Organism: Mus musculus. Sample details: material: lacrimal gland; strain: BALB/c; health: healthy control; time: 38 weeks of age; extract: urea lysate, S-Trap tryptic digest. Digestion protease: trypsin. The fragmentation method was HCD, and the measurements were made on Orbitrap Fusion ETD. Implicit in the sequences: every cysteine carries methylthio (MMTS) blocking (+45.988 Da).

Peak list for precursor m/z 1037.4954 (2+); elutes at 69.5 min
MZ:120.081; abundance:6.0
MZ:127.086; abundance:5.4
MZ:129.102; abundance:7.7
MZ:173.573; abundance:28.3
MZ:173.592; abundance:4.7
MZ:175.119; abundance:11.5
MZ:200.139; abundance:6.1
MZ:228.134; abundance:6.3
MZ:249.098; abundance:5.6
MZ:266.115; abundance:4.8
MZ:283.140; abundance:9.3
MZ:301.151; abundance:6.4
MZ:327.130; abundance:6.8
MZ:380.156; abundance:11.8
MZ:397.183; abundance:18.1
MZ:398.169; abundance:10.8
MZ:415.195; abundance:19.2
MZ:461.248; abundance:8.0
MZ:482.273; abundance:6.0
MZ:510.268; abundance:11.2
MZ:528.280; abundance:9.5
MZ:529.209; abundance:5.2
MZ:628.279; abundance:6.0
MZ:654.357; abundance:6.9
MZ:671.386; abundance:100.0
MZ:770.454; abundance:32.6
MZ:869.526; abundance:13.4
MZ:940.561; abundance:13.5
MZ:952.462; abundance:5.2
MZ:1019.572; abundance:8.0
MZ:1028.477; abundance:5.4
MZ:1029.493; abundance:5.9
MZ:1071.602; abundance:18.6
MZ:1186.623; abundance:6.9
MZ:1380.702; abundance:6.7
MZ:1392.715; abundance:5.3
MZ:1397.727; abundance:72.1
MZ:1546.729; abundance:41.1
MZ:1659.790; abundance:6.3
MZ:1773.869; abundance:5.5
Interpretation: (carb)-EKNICPNDMAVVPITANR - 80%; alternatively EK(carb)NICPNDMAVVPITANR - 10%
Protein: Prolactin-inducible protein homolog (Pip, P02816)
Species: Mus musculus
Fragment ions for the first candidate:
175.119	y1
200.139	int NI-CO
228.134	int NI
283.140	b2-H2O
301.151	b2
327.130	int PND
397.183	b3-H2O
398.169	b3-NH3
415.195	b3
461.248	y4
510.268	b4-H2O
528.280	b4
529.209	int PNDMA
628.279	int PNDMAV
654.357	y6-NH3
671.386	y6
770.454	y7
869.526	y8
940.561	y9
1071.602	y10
1186.623	y11
1380.702	y13-NH3
1397.727	y13
1546.729	y14